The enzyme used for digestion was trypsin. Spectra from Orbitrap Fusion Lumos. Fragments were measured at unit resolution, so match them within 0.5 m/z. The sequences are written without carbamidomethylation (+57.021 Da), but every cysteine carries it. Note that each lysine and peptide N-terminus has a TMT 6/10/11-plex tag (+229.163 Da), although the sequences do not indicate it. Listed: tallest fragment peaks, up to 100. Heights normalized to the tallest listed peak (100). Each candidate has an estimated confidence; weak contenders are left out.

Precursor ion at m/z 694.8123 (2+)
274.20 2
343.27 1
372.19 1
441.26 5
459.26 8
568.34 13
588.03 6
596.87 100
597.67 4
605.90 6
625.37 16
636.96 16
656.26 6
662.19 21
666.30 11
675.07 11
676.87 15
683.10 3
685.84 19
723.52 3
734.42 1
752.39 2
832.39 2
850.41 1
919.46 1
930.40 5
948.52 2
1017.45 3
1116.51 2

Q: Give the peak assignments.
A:
y(2) +VR: 274.20
y(3) +S[Phospho]: 441.26
y(5) +PQ: 666.30
b(3) +AAS: 459.26
b(5) +PS[Phospho]: 723.52
b(7) +PQ: 948.52
y(3)-H3PO4: 343.27
y(5)-H3PO4: 568.34
y(7)-H3PO4: 832.39
y(8)-H3PO4: 919.46
b(5)-H3PO4: 625.37
b(7)-H3PO4: 850.41
b(9)-H3PO4: 1116.51
precursor-H2O²⁺: 685.84

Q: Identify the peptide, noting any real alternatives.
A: AASPS[Phospho]PQS[Phospho]VR, probability 0.95